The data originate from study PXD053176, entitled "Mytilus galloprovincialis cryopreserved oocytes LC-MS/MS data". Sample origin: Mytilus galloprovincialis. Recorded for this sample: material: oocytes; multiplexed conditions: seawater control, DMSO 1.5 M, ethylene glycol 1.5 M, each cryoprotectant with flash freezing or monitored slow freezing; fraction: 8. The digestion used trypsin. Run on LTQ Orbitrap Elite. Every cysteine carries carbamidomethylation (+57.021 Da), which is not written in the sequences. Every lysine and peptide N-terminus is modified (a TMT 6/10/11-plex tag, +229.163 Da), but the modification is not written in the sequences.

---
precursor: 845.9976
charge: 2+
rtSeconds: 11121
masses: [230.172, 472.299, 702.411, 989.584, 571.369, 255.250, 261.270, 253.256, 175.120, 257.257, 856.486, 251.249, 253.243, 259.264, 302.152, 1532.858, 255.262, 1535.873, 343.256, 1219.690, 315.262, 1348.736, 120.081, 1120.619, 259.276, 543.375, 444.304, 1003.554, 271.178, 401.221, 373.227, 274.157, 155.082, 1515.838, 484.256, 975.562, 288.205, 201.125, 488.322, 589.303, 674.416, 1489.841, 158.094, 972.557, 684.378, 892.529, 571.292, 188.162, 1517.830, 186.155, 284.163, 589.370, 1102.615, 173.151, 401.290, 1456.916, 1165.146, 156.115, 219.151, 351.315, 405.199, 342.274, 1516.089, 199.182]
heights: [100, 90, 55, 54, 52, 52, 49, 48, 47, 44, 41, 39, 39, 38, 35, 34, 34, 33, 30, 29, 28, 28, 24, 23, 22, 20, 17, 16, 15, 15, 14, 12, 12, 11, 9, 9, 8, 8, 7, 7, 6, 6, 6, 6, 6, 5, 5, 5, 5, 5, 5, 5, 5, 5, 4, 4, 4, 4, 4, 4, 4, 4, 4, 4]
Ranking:
- LEVMPGFVTSILR: 99%
Calculated mass: 1689.9691 Da
Explained intensity: 59%
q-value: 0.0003
Order not shown by the fragments: none
Fragment assignments:
- 120.081: imm. F
- 155.082: int PG
- 158.094: y1-NH3
- 175.120: y1
- 201.125: int VT
- 230.172: cleaved tag
- 271.178: y2-NH3
- 288.205: y2
- 302.152: int PGF
- 315.262: a1
- 343.256: b1
- 401.221: int PGFV
- 401.290: y3
- 444.304: a2
- 472.299: b2
- 488.322: y4
- 543.375: a3
- 571.369: b3
- 589.303: int PGFVTS
- 589.370: y5
- 674.416: a4
- 702.411: b4
- 856.486: b6
- 892.529: y8
- 972.557: y9-NH3
- 975.562: a7
- 989.584: y9
- 1003.554: b7
- 1102.615: b8
- 1120.619: y10
- 1219.690: y11
- 1348.736: y12